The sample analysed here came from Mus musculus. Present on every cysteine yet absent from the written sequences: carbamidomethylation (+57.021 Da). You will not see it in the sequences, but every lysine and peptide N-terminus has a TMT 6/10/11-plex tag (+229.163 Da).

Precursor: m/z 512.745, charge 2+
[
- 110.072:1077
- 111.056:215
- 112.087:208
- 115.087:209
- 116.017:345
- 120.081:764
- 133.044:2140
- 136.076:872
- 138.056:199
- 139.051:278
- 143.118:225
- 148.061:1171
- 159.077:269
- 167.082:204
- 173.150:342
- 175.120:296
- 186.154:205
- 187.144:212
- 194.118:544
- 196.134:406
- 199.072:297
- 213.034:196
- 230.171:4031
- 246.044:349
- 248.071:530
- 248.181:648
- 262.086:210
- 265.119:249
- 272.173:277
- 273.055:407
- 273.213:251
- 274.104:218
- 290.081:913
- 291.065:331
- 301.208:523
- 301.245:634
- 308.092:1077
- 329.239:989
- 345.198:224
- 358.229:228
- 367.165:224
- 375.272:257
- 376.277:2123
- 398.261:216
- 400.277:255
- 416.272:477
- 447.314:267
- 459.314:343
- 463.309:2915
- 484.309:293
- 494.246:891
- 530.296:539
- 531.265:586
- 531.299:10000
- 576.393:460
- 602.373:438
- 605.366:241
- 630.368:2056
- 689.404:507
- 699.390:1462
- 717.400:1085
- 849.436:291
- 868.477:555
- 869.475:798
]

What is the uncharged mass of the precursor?
With 1.00728 as the proton mass, (m/z − 1.00728) × 2 = 1023.475 Da.

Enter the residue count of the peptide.
Length: 7 residues.

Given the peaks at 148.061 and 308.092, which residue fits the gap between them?
The residue mass of cysteine (C) with carbamidomethylation is 160.031, which matches the gap of 160.031.

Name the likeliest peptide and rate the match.
VSN[Deamidated]VSCE
Chance of being right: 99%
Other contenders: n/a

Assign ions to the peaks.
133.044 C(cam) immonium; 148.061 y1; 230.171 tag ion; 248.071 internal SC; 290.081 y2-H2O; 301.245 a1; 308.092 y2; 329.239 b1; 398.261 b2-H2O; 416.272 b2; 531.299 b3; 602.373 a4; 630.368 b4; 689.404 a5; 699.390 b5-H2O; 717.400 b5

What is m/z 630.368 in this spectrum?
What appears at m/z 630.368 is b4, namely the first 4 residues (VSNV), charge 1+.

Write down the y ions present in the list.
y1 and y2.

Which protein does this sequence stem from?
Phospholipid transfer protein (Pltp, P55065), residues 141 to 147.

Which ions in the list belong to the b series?
b1, b2, b3, b4 and b5.